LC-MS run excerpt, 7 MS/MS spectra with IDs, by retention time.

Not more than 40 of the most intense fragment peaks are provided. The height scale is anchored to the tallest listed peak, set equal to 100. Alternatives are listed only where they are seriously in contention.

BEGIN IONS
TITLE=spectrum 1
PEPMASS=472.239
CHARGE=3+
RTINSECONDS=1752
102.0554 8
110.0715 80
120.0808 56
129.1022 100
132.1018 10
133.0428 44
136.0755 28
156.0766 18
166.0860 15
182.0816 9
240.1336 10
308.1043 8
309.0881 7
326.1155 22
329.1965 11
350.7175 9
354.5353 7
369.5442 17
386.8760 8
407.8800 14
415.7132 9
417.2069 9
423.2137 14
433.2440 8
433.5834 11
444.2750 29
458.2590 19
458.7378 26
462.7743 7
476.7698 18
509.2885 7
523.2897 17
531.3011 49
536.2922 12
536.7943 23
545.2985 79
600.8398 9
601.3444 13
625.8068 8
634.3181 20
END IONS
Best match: EQRRLPATHC(+57.02)F, probability 0.90
Mods: carbamidomethylation on C10
Theoretical neutral mass: 1413.6936 Da
Share of listed intensity explained: 44%
Identified fragments:
110.0715 imm(H)
545.2985 b9^2
120.0808 imm(F)
133.0428 imm(C(cam))
536.7943 b9-NH3^2
326.1155 y2
634.3181 y10-H2O^2
476.7698 b8^2
166.0860 y1
536.2922 b9-H2O^2
102.0554 a1
308.1043 y2-H2O

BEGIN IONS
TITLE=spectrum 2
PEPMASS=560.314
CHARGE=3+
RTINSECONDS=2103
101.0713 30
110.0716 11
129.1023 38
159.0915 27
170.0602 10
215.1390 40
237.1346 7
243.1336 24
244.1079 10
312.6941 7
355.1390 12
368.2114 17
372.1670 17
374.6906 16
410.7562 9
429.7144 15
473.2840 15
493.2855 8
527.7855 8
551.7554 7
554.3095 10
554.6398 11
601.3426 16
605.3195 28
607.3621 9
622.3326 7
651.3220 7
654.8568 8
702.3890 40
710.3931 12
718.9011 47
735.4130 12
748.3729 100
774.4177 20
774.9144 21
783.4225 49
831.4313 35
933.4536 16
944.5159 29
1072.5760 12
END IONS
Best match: IEKVHQLETQNRAL, probability 0.99
Mods: none
Theoretical neutral mass: 1677.9162 Da
Share of listed intensity explained: 63%
Identified fragments:
783.4225 y13^2
718.9011 y12^2
215.1390 a2
702.3890 y6
831.4313 y7
101.0713 imm(Q)
944.5159 y8
605.3195 y10^2
243.1336 b2
774.9144 y13-NH3^2
774.4177 b13^2
368.2114 b6^2
601.3426 y5
473.2840 y4
710.3931 y12-NH3^2
1072.5760 y9
735.4130 b6
554.6398 parent-NH3^3
110.0716 imm(H)
554.3095 parent-H2O^3
607.3621 b5
493.2855 int(KVHQ)
527.7855 y9-H2O^2
654.8568 y11^2
237.1346 int(VH)

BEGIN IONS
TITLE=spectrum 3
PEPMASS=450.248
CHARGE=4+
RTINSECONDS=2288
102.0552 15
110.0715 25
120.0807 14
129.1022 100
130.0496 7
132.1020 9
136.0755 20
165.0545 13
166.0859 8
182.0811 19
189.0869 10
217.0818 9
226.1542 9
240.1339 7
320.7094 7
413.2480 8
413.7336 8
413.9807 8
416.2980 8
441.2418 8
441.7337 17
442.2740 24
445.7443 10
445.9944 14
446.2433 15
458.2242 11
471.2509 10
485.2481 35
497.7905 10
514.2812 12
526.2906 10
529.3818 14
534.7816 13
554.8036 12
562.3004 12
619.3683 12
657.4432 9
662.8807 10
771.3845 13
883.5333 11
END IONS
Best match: (+42.01)-SKSESPKEPEQLRKL, probability 0.99
Mods: acetylation on the N-terminus
Theoretical neutral mass: 1796.9632 Da
Share of listed intensity explained: 36%
Identified fragments:
442.2740 y7^2
102.0552 a1
446.2433 parent-NH3^4+i
529.3818 y4
445.9944 parent-NH3^4
619.3683 y10^2
514.2812 y13^3
883.5333 y7
458.2242 b8^2
497.7905 y8-H2O^2
662.8807 y11^2
445.7443 parent-H2O^4
132.1020 y1
657.4432 y5
416.2980 y3
413.2480 y10^3
130.0496 b1
240.1339 b2-H2O
320.7094 y5-NH3^2

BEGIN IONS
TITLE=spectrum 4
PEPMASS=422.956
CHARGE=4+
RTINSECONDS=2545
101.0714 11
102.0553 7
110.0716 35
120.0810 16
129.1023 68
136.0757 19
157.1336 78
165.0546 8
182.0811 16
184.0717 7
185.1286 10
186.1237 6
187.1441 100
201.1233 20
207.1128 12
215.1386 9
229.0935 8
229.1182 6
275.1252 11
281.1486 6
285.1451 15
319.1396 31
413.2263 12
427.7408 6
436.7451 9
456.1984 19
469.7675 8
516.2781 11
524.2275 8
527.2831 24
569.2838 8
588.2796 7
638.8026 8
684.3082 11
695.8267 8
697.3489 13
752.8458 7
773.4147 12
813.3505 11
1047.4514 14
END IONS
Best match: AINNTKSFEDIHHY, probability 0.99
Mods: none
Theoretical neutral mass: 1687.7954 Da
Share of listed intensity explained: 54%
Identified fragments:
157.1336 a2
110.0716 imm(H)
319.1396 y2
201.1233 int(DI-CO)
456.1984 y3
136.0757 imm(Y)
182.0811 y1
120.0810 imm(F)
285.1451 y4^2
1047.4514 y8
684.3082 y5
813.3505 y6
275.1252 int(HH)
185.1286 b2
229.0935 int(NN)
524.2275 y8^2
638.8026 y10^2
695.8267 y11^2
569.2838 y4
102.0553 imm(E)
588.2796 y9^2
752.8458 y12^2
229.1182 int(DI)

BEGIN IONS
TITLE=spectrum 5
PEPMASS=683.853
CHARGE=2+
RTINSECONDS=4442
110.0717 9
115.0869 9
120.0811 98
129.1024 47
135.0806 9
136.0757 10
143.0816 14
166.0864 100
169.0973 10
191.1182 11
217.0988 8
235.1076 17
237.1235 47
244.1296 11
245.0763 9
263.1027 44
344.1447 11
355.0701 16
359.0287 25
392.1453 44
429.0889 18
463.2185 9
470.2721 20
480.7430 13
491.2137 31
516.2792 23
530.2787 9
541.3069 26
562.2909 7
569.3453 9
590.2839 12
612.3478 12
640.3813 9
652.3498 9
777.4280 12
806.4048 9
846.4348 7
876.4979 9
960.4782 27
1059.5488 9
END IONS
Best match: FDEVVKQNVAAF, probability 0.99
Mods: none
Theoretical neutral mass: 1365.6929 Da
Share of listed intensity explained: 67%
Identified fragments:
166.0864 y1
120.0811 imm(F)
237.1235 y2
263.1027 b2
392.1453 b3
491.2137 b4
960.4782 b8
470.2721 int(VKQN)
235.1076 a2
143.0816 int(AA)
480.7430 b8^2
590.2839 b5
777.4280 y7
344.1447 int(DEV)
115.0869 int(AA-CO)
876.4979 y8
1059.5488 b9
463.2185 a4
530.2787 b9^2
245.0763 int(DE)
846.4348 b7
562.2909 a5

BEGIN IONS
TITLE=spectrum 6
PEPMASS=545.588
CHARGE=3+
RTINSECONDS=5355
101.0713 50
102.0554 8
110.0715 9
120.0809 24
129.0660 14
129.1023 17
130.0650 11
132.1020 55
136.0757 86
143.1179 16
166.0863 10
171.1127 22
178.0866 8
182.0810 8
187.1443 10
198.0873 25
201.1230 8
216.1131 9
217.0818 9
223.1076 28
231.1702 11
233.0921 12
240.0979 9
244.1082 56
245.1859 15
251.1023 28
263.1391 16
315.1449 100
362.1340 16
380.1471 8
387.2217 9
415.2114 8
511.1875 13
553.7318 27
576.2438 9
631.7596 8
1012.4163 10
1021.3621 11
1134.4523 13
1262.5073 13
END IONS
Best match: YSEADASHC(+57.02)IQQIL, probability 0.99
Mods: carbamidomethylation on C9
Theoretical neutral mass: 1633.7406 Da
Share of listed intensity explained: 46%
Identified fragments:
136.0757 imm(Y)
132.1020 y1
101.0713 imm(Q)
251.1023 b2
223.1076 a2
362.1340 b3-H2O
245.1859 y2
1262.5073 b11
1134.4523 b10
511.1875 b9^2
233.0921 b2-H2O
1021.3621 b9
110.0715 imm(H)
631.7596 b11^2
102.0554 imm(E)
380.1471 b3

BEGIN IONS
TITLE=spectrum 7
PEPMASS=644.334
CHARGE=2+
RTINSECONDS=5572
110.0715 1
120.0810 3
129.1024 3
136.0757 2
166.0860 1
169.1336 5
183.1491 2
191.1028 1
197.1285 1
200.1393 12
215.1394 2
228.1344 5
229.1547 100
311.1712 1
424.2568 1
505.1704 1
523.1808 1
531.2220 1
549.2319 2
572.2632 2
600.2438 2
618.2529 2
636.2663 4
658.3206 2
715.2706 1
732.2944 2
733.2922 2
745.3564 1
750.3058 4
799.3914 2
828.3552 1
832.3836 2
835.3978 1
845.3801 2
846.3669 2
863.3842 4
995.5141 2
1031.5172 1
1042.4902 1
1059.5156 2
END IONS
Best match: NISSGSGM(+15.99)LPVPL, probability 0.90
Mods: oxidation on M8
Theoretical neutral mass: 1286.6540 Da
Share of listed intensity explained: 77%
Identified fragments:
229.1547 y2
200.1393 a2
228.1344 b2
169.1336 int(PV-CO)
750.3058 b8
863.3842 b9
846.3669 b9-NH3
1059.5156 b11
732.2944 b8-H2O
845.3801 b9-H2O
995.5141 b11-CH4SO
799.3914 b9-CH4SO
197.1285 int(PV)
835.3978 a9
1031.5172 a11
1042.4902 b11-NH3

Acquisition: Taxon: Homo sapiens. Sarkosyl-insoluble filaments, HFIP disassembly, urea, reduction/alkylation, chymotrypsin digestion, STAGE-tip fractionation (5-60% MeCN), nanoLC C18, Q Exactive Plus, DDA top15. Sample conditions: material: prefrontal cortex, sarkosyl-insoluble filament extract; clinical group: FTLD-TDP type C; extract: sarkosyl-insoluble, chymotrypsin digest; fraction: 3. The enzyme used for digestion was chymotrypsin. Acquisition: HCD on Q Exactive Plus.